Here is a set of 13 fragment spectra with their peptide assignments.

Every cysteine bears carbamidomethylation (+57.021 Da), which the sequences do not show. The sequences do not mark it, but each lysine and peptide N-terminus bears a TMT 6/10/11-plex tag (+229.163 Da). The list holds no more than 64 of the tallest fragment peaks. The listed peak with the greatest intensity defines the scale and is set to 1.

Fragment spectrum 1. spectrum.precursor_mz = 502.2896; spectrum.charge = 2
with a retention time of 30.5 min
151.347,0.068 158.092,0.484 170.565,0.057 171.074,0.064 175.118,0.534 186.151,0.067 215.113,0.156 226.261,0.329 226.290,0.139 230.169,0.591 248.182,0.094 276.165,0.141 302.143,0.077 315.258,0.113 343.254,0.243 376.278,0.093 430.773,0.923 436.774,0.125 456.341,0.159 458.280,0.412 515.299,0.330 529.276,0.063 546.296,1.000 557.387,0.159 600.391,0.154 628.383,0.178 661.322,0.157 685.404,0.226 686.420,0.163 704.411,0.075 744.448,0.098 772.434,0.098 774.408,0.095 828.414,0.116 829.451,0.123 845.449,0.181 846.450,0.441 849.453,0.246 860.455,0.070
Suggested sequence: LDGLGSGR
Certainty: firm, 99%
Calculated mass: 1002.5661 Da; Share of listed intensity explained: 56%; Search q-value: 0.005; Neutral mass: 1002.565 Da
Peak annotations:
- y1-NH3, 158.092
- y1, 175.118
- y2-NH3, 215.113
- tag ion, 230.169
- y3-NH3, 302.143
- a1, 315.258
- b1, 343.254
- b2, 458.280
- b3, 515.299
- y6-NH3, 529.276
- y6, 546.296
- a4, 600.391
- b4, 628.383
- y7, 661.322
- b5, 685.404
- b6, 772.434
- b7, 829.451

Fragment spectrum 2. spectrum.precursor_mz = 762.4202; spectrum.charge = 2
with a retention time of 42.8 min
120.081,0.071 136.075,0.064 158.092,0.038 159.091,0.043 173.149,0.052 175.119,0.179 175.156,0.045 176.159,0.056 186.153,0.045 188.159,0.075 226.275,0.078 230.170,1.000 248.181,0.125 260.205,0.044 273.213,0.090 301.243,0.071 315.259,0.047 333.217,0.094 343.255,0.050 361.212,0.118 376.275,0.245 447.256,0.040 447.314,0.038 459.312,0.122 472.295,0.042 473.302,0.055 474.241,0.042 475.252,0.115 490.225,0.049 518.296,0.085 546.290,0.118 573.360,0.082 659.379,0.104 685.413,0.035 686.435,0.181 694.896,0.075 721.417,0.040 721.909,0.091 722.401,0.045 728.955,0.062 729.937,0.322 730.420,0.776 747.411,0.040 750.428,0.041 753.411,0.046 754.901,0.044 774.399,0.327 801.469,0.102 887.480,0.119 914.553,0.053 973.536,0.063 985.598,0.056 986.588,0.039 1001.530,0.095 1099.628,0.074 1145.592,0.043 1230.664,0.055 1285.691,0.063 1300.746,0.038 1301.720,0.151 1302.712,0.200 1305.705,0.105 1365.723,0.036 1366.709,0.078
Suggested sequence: MNALDLNM(+15.99)K
Certainty: firm, 99%
Calculated mass: 1522.8253 Da; Share of listed intensity explained: 56%; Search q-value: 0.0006; Neutral mass: 1522.826 Da
Peak annotations:
- tag ion, 230.170
- a1, 333.217
- b1, 361.212
- y1, 376.275
- a2, 447.256
- y2-CH4SO, 459.312
- b2, 475.252
- a3, 518.296
- b3, 546.290
- b4, 659.379
- y4-CH4SO, 686.435
- parent-CH4SO 2+, 730.420
- y4, 750.428
- parent-H2O 2+, 753.411
- b5, 774.399
- y5-CH4SO, 801.469
- b6, 887.480
- y6-CH4SO, 914.553
- a7, 973.536
- b7, 1001.530
- y8-CH4SO, 1099.628

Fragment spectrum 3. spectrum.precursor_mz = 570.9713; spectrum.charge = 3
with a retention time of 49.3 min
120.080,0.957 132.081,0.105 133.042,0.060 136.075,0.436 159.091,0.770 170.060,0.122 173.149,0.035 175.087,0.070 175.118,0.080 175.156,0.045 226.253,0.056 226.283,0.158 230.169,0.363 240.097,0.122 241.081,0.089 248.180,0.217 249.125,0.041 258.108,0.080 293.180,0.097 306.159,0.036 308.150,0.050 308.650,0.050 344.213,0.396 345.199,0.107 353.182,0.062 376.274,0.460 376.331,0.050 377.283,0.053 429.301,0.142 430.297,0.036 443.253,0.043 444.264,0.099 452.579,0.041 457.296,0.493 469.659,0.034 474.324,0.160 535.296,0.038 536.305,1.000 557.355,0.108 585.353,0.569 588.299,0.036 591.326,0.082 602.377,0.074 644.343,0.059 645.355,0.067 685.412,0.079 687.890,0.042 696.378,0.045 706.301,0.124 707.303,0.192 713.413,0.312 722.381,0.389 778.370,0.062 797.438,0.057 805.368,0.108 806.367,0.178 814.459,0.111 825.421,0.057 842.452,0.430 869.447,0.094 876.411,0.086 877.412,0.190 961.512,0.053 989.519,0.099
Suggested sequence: NLQQEFWCK
Certainty: firm, 99%
Calculated mass: 1709.8965 Da; Share of listed intensity explained: 66%; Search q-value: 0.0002; Neutral mass: 1709.892 Da
Peak annotations:
- F immonium, 120.080
- C(cam) immonium, 133.042
- W immonium, 159.091
- tag ion, 230.169
- internal QE-H2O, 240.097
- internal QE, 258.108
- b1, 344.213
- y3-NH3 2+, 353.182
- y1, 376.274
- a2, 429.301
- b2, 457.296
- y2, 536.305
- a3, 557.355
- b3, 585.353
- a4, 685.412
- b4-NH3, 696.378
- b4, 713.413
- y3, 722.381
- a5, 814.459
- b5-NH3, 825.421
- b5, 842.452
- y4, 869.447
- b6, 989.519

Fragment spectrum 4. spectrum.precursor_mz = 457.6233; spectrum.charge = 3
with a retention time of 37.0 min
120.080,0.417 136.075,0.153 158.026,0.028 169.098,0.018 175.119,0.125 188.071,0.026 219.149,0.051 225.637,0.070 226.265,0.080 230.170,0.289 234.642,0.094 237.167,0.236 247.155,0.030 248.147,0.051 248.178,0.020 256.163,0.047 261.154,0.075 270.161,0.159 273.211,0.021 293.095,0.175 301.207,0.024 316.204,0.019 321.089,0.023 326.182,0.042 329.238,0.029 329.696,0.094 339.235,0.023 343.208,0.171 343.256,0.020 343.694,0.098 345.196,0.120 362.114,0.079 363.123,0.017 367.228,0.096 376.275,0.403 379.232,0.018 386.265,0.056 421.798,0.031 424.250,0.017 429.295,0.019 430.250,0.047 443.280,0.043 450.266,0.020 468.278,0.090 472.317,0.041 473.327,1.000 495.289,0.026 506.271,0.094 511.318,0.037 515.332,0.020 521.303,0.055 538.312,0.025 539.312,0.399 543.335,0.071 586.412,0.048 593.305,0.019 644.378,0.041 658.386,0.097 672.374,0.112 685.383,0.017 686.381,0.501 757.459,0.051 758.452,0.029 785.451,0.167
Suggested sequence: HTAFVIPK
Certainty: firm, 99%
Calculated mass: 1369.8488 Da; Share of listed intensity explained: 67%; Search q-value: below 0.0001; Neutral mass: 1369.848 Da
Peak annotations:
- F immonium, 120.080
- b2-H2O 2+, 225.637
- tag ion, 230.170
- b2 2+, 234.642
- y2 2+, 237.167
- b3-H2O 2+, 261.154
- b3 2+, 270.161
- a1, 339.235
- b4 2+, 343.694
- b1, 367.228
- y1, 376.275
- b2-H2O, 450.266
- b2, 468.278
- y2, 473.327
- a3, 511.318
- b3-H2O, 521.303
- b3, 539.312
- y3, 586.412
- a4, 658.386
- b4, 686.381
- a5, 757.459
- b5, 785.451

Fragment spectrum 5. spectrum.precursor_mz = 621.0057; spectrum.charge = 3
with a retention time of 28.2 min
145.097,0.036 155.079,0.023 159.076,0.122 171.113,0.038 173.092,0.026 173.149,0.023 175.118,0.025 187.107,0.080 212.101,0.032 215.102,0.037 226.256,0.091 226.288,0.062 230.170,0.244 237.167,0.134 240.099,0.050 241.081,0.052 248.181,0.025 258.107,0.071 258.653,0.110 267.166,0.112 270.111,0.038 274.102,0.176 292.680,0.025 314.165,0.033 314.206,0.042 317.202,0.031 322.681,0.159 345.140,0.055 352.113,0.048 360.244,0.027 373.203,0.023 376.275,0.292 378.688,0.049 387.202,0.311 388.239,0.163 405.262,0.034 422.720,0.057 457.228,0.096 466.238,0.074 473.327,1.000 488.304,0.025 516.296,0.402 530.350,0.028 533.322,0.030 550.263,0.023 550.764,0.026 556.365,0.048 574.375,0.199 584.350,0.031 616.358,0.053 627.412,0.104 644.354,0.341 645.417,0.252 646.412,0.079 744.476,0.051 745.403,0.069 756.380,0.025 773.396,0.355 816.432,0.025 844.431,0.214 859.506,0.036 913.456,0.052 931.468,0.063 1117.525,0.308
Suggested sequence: SAQQEASADVATPK
Certainty: firm, 99%
Calculated mass: 1859.9995 Da; Share of listed intensity explained: 73%; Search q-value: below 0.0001; Neutral mass: 1859.995 Da
Peak annotations:
- internal AT-CO, 145.097
- internal AS, 159.076
- internal VA, 171.113
- internal AT, 173.092
- internal DV-CO, 187.107
- internal DV, 215.102
- tag ion, 230.170
- y2 2+, 237.167
- internal QE-H2O, 240.099
- internal QE, 258.107
- internal SAD, 274.102
- y4-H2O 2+, 314.206
- b1, 317.202
- internal ASAD, 345.140
- a2, 360.244
- y1, 376.275
- b2, 388.239
- y2, 473.327
- a3, 488.304
- b3, 516.296
- y3-H2O, 556.365
- y3, 574.375
- a4, 616.358
- b4, 644.354
- y4, 645.417
- y5, 744.476
- a5, 745.403
- b5, 773.396
- b6, 844.431
- y6, 859.506
- b7-H2O, 913.456
- b7, 931.468
- b9, 1117.525

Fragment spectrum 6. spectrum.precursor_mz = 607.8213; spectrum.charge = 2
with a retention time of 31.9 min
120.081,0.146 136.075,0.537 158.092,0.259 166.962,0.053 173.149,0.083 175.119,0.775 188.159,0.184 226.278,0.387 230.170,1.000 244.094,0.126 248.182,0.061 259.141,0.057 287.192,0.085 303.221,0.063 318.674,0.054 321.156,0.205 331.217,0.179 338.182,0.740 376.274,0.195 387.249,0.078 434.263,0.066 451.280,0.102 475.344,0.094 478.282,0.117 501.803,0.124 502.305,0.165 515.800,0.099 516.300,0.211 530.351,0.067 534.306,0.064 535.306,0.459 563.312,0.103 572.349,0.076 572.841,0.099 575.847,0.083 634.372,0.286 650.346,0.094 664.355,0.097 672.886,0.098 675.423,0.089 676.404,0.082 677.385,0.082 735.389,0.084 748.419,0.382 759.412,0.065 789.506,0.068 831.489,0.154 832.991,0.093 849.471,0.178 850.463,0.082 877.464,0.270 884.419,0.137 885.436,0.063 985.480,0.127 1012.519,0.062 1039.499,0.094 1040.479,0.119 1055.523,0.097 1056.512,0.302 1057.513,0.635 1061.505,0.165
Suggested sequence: TFGVNEYR
Certainty: firm, 99%
Calculated mass: 1213.6294 Da; Share of listed intensity explained: 51%; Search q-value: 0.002; Neutral mass: 1213.628 Da
Peak annotations:
- F immonium, 120.081
- Y immonium, 136.075
- y1-NH3, 158.092
- y1, 175.119
- tag ion, 230.170
- internal NE, 244.094
- a1, 303.221
- y2-NH3, 321.156
- b1, 331.217
- y2, 338.182
- b2, 478.282
- b3, 535.306
- b4, 634.372
- b5, 748.419
- b6, 877.464
- y7, 884.419

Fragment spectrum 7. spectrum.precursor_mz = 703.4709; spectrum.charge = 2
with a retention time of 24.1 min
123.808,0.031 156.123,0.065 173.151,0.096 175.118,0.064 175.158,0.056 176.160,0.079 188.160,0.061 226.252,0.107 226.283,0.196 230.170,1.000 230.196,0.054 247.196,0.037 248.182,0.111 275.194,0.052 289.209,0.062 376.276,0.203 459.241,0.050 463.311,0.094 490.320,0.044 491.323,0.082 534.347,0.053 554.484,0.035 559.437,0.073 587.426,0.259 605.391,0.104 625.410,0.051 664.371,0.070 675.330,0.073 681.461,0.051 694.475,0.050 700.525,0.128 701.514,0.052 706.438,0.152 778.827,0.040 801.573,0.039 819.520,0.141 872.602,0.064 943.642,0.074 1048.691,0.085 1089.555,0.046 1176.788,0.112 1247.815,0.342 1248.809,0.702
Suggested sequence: KITAASK
Certainty: firm, 99%
Calculated mass: 1404.9273 Da; Share of listed intensity explained: 27%; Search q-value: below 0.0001; Neutral mass: 1404.927 Da
Peak annotations:
- y1, 376.276
- y2, 463.311
- y3, 534.347
- a1, 559.437
- b1, 587.426
- y4, 605.391
- parent-H2O 2+, 694.475
- b2, 700.525
- y5, 706.438
- b3, 801.573
- y6, 819.520
- b4, 872.602
- b5, 943.642

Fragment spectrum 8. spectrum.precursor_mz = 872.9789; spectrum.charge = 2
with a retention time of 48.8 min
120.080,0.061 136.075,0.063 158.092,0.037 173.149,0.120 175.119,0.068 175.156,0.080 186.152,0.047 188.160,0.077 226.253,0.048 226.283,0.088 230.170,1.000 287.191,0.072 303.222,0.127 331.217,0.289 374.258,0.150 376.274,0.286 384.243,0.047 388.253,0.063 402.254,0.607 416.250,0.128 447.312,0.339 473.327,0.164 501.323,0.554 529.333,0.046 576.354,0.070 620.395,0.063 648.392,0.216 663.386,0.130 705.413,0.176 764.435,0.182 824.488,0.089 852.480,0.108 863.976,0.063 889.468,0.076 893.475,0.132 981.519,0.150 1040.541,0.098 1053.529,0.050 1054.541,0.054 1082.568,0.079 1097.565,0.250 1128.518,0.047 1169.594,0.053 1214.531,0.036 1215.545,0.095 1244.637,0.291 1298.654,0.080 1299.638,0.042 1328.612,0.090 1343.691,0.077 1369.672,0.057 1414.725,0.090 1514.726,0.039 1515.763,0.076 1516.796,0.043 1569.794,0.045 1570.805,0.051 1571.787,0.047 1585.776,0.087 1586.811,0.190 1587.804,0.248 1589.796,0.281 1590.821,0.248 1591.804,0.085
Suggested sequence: TAVFGFETSEAK
Certainty: firm, 99%
Calculated mass: 1743.9449 Da; Share of listed intensity explained: 68%; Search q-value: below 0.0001; Neutral mass: 1743.943 Da
Peak annotations:
- F immonium, 120.080
- tag ion, 230.170
- a1, 303.222
- b1, 331.217
- a2, 374.258
- y1, 376.274
- b2-H2O, 384.243
- b2, 402.254
- y2, 447.312
- a3, 473.327
- b3, 501.323
- y3, 576.354
- a4, 620.395
- b4, 648.392
- y4, 663.386
- b5, 705.413
- y5, 764.435
- a6, 824.488
- b6, 852.480
- parent-H2O 2+, 863.976
- y6, 893.475
- b7, 981.519
- y7, 1040.541
- b8, 1082.568
- y8, 1097.565
- b9, 1169.594
- y9, 1244.637
- b10, 1298.654
- y10, 1343.691
- b11, 1369.672
- y11, 1414.725

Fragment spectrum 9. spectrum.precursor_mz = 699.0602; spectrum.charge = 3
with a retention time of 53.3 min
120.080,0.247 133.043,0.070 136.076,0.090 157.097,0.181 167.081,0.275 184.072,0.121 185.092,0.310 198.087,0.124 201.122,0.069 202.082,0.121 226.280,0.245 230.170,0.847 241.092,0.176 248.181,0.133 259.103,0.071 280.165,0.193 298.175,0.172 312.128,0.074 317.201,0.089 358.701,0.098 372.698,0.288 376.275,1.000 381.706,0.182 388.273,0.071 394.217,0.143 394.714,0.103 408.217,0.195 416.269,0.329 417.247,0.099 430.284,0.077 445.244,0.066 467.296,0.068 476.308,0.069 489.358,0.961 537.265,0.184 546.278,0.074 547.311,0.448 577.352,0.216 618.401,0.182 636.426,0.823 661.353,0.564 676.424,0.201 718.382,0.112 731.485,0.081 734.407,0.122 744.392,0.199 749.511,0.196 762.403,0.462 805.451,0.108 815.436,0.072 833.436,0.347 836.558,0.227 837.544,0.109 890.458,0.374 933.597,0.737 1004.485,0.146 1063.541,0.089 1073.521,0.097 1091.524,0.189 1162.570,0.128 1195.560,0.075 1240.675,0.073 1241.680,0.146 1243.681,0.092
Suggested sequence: SVMNTAGNSAPSLFLK
Certainty: firm, 99%
Calculated mass: 2094.1549 Da; Share of listed intensity explained: 71%; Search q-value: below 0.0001; Neutral mass: 2094.159 Da
Peak annotations:
- F immonium, 120.080
- internal PS-CO, 157.097
- internal PS-H2O, 167.081
- internal NS-H2O, 184.072
- internal PS, 185.092
- internal SL, 201.122
- internal NS, 202.082
- tag ion, 230.170
- internal GNS-H2O, 241.092
- internal GNS, 259.103
- internal PSL-H2O, 280.165
- internal PSL, 298.175
- b1, 317.201
- y1, 376.275
- a2, 388.273
- b2, 416.269
- internal PSLF, 445.244
- y6 2+, 467.296
- y2, 489.358
- b3, 547.311
- y3, 636.426
- b4, 661.353
- a5, 734.407
- b5-H2O, 744.392
- y4, 749.511
- b5, 762.403
- b6, 833.436
- b7, 890.458
- y6, 933.597
- a9, 1063.541
- b9-H2O, 1073.521
- b9, 1091.524
- b10, 1162.570

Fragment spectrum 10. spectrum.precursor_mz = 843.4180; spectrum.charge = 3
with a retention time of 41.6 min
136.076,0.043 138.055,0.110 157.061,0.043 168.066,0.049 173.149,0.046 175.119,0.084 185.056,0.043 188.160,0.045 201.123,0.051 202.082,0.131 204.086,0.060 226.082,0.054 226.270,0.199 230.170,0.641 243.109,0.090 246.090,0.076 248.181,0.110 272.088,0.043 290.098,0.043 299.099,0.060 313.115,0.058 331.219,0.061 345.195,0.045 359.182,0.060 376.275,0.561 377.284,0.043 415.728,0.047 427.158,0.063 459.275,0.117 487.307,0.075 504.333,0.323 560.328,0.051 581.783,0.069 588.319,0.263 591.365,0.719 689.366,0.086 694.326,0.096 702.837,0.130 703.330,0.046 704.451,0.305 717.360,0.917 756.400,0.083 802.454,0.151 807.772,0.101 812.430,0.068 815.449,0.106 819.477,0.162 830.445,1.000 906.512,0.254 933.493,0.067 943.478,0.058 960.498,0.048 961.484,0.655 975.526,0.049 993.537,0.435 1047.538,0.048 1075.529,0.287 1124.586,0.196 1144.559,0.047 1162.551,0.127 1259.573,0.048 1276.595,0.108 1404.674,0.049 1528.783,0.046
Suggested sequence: TQEELMNSNQMSSDLSQK
Certainty: firm, 99%
Calculated mass: 2527.2300 Da; Share of listed intensity explained: 81%; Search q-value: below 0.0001; Neutral mass: 2527.232 Da
Peak annotations:
- internal LS, 201.123
- internal NS, 202.082
- tag ion, 230.170
- internal NQ, 243.109
- internal MN, 246.090
- internal SSD-H2O, 272.088
- internal SSD, 290.098
- b1, 331.219
- y1, 376.275
- b2, 459.275
- y2-NH3, 487.307
- y2, 504.333
- a3, 560.328
- b3, 588.319
- y3, 591.365
- a4, 689.366
- y4, 704.451
- b4, 717.360
- y5-NH3, 802.454
- b5-H2O, 812.430
- y5, 819.477
- b5, 830.445
- y6, 906.512
- a6, 933.493
- b6-H2O, 943.478
- b6, 961.484
- y7-H2O, 975.526
- y7, 993.537
- a7, 1047.538
- b7, 1075.529
- y8, 1124.586
- b8-H2O, 1144.559
- b8, 1162.551
- b9-NH3, 1259.573
- b9, 1276.595
- b10, 1404.674

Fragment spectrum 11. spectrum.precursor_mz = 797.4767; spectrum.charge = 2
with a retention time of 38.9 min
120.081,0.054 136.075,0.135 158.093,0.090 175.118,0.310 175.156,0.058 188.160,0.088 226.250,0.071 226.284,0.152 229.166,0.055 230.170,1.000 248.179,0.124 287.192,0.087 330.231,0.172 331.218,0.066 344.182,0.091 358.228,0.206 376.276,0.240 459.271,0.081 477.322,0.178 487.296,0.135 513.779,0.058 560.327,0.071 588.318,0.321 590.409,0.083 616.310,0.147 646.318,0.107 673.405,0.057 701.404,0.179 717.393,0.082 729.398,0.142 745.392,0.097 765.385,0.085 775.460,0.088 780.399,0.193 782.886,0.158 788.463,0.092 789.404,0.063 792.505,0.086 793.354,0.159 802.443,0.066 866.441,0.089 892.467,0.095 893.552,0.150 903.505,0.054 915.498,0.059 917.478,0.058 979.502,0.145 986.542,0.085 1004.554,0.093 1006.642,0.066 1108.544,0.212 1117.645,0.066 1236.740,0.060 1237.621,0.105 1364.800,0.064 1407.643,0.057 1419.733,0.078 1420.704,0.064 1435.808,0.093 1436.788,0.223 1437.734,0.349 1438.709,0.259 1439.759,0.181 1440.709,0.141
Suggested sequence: GATEITTTITK
Certainty: firm, 99%
Calculated mass: 1592.9391 Da; Share of listed intensity explained: 42%; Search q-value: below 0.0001; Neutral mass: 1592.939 Da
Peak annotations:
- tag ion, 230.170
- b1, 287.192
- a2, 330.231
- internal TEI, 344.182
- b2, 358.228
- y1, 376.276
- b3, 459.271
- y2, 477.322
- a4, 560.327
- b4, 588.318
- y3, 590.409
- a5, 673.405
- b5, 701.404
- parent-H2O 2+, 788.463
- y5, 792.505
- b6, 802.443
- y6, 893.552
- b7, 903.505
- b8-H2O, 986.542
- b8, 1004.554
- y7, 1006.642
- b9, 1117.645
- y9, 1236.740

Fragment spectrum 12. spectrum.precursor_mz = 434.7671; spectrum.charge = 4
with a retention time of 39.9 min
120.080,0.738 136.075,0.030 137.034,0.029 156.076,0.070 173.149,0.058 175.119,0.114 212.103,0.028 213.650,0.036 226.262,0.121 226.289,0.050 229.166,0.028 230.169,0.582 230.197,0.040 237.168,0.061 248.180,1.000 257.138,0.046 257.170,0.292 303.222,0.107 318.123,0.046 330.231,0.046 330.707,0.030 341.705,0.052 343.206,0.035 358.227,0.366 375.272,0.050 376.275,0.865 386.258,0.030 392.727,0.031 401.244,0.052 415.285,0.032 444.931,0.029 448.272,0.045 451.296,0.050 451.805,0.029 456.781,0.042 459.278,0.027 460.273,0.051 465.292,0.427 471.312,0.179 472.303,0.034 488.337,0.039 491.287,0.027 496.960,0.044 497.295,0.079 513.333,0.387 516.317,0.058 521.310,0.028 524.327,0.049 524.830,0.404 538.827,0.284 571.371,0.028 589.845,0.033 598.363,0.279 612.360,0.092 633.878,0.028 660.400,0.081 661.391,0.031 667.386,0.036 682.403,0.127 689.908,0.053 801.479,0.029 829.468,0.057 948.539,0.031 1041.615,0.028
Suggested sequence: SPVFRIFFHK
Certainty: good, 95%
Calculated mass: 1735.0339 Da; Share of listed intensity explained: 46%; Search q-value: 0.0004; Neutral mass: 1735.039 Da
Peak annotations:
- F immonium, 120.080
- tag ion, 230.169
- y2 2+, 257.170
- y3 2+, 330.707
- y1, 376.275
- a2, 386.258
- b6-NH3 2+, 456.781
- b6 2+, 465.292
- b3, 513.333
- b7 2+, 538.827
- b8 2+, 612.360
- b4, 660.400

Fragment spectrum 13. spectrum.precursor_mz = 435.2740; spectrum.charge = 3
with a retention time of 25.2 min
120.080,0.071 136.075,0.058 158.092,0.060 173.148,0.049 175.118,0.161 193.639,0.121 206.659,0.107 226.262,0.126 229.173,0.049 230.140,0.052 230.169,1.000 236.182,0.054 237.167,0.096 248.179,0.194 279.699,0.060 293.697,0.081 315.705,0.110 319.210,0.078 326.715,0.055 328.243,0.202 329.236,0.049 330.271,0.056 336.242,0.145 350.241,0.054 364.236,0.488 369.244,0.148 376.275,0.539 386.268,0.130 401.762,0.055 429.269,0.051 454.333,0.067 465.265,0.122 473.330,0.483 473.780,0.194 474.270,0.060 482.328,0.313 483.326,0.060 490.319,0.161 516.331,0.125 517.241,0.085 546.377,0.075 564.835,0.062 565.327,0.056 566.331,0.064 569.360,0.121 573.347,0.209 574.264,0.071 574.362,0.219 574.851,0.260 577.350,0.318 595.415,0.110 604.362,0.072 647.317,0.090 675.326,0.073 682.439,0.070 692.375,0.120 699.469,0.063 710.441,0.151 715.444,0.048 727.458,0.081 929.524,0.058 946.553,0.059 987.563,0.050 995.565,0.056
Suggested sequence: RILDSNK
Certainty: firm, 99%
Calculated mass: 1302.8025 Da; Share of listed intensity explained: 42%; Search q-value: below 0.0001; Neutral mass: 1302.800 Da
Peak annotations:
- b1 2+, 193.639
- tag ion, 230.169
- b4 2+, 364.236
- y1, 376.275
- b1, 386.268
- parent-H2O 3+, 429.269
- b2-NH3, 482.328
- y2, 490.319
- y3, 577.350
- b3-NH3, 595.415
- y4, 692.375
- a4, 699.469
- b4-NH3, 710.441
- b4, 727.458

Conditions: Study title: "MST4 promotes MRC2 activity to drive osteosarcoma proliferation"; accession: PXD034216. The sample material stems from Homo sapiens. For digestion, trypsin was used. Setup: Orbitrap Fusion, HCD.